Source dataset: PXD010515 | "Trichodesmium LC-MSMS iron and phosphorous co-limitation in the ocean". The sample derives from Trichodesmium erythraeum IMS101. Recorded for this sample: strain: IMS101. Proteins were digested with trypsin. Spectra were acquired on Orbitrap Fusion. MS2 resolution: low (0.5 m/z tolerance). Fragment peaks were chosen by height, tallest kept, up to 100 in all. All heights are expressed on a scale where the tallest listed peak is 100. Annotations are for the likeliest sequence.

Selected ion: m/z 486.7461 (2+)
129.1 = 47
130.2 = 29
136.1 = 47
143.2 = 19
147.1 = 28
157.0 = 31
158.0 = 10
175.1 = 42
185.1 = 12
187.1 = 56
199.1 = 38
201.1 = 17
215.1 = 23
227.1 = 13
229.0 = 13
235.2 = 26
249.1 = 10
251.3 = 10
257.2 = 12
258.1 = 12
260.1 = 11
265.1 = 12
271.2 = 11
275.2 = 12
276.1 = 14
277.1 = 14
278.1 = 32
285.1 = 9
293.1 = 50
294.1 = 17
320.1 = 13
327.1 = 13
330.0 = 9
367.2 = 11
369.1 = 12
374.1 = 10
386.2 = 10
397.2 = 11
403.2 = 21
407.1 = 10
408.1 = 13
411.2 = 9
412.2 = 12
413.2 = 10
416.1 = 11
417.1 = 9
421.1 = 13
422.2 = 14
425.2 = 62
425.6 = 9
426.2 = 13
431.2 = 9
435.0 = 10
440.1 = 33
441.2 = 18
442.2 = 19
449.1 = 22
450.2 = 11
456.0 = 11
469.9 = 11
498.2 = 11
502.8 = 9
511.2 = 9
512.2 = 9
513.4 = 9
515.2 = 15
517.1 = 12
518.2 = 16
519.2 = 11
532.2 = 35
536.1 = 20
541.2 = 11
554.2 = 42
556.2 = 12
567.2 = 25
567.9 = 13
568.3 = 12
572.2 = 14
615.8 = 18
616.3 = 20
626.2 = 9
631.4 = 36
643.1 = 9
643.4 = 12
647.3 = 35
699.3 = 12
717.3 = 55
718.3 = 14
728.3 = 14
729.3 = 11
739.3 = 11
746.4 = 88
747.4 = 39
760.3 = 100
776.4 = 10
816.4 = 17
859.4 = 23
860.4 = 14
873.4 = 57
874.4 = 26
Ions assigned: y1 at 147.1 | y2 at 278.1 | y3 at 425.2 | y4 at 554.2 | y5 at 717.3 | y6 at 816.4 | y7 at 873.4 | b2 at 157.0 | y2-H2O at 260.1 | y3-H2O at 407.1 | y5-H2O at 699.3 | a2 at 129.1 | imm Y at 136.1 | y5 iso1 at 718.3 | y7 iso1 at 874.4
Interpretation: VGVYEFMK (confidence 0.99)
PTMs: none
Calculated mass: 971.4786 Da
Precursor error: -1.0 ppm
Matched intensity: 24%
Bond coverage: 7 of 7
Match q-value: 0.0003
Source protein: Type II secretion system protein E (Tery_1748, Q114R6)
Residues: 621-628
Precursor neutral mass: 971.478 Da